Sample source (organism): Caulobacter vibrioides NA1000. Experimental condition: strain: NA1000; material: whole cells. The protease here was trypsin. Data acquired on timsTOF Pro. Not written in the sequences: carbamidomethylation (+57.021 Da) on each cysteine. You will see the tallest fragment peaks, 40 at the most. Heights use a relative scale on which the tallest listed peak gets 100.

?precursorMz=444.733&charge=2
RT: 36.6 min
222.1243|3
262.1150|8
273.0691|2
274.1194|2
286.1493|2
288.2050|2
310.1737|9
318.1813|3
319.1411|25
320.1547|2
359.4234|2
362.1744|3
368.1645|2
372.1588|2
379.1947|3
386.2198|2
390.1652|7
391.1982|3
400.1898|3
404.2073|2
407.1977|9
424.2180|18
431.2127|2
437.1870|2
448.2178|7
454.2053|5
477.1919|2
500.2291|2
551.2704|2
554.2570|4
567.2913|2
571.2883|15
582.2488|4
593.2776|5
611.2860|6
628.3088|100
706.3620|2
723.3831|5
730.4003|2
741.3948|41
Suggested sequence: unknown
Observed mass: 887.451 Da